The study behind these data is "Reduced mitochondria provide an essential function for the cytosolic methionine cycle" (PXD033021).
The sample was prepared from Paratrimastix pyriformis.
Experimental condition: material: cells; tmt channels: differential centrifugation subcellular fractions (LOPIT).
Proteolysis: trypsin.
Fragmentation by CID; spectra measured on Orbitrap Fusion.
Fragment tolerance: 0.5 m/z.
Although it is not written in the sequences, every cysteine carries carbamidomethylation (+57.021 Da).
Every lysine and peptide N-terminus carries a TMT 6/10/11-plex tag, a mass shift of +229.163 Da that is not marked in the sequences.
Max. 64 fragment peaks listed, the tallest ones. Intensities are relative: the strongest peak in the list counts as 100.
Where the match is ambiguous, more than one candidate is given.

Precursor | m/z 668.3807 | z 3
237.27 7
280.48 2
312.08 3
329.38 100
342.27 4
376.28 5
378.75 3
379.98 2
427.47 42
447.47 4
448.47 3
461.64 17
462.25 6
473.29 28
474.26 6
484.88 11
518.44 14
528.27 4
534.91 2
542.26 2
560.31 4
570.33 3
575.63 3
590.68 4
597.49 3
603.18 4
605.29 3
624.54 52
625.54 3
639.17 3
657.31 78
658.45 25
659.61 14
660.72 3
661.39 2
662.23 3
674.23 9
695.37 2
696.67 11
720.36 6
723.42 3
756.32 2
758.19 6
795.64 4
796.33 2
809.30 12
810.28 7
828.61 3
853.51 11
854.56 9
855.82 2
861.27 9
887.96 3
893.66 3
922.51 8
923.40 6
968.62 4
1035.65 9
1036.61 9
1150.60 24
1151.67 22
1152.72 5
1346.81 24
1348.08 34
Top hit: DPYGFILDPVPSPK
Confidence in the match: 0.99
Calculated monoisotopic mass: 2002.1181 Da
Error: +1.1 ppm
Explained intensity: 73%
Bond coverage: 11 of 13
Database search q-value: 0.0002
From protein: Growth hormone regulated TBC protein 1 A (PAPYR_10206, A0ABQ8U6H7)
Position in protein: 5-18
Order taken from the database: D1-Y3
Explained peaks:
237.27 7 y2^2+
280.48 2 none
312.08 3 none
329.38 100 y4^2+
342.27 4 none
376.28 5 y1
378.75 3 y5^2+
379.98 2 none
427.47 42 y6^2+
447.47 4 none
448.47 3 none
461.64 17 b6^2+
462.25 6 none
473.29 28 y2
474.26 6 y2 isotope
484.88 11 y7^2+
518.44 14 b7^2+
528.27 4 none
534.91 2 none
542.26 2 y3-H2O
560.31 4 y3
570.33 3 none
575.63 3 none
590.68 4 none
597.49 3 none
603.18 4 none
605.29 3 b3
624.54 52 b9^2+
625.54 3 none
639.17 3 none
657.31 78 y4
658.45 25 y4 isotope
659.61 14 none
660.72 3 none
661.39 2 none
662.23 3 b4
674.23 9 b10^2+
695.37 2 none
696.67 11 none
720.36 6 none
723.42 3 none
756.32 2 none
758.19 6 none
795.64 4 none
796.33 2 none
809.30 12 b5
810.28 7 b5 isotope
828.61 3 none
853.51 11 y6
854.56 9 none
855.82 2 none
861.27 9 none
887.96 3 none
893.66 3 none
922.51 8 b6
923.40 6 none
968.62 4 y7
1035.65 9 b7
1036.61 9 none
1150.60 24 b8
1151.67 22 b8 isotope
1152.72 5 none
1346.81 24 b10
1348.08 34 none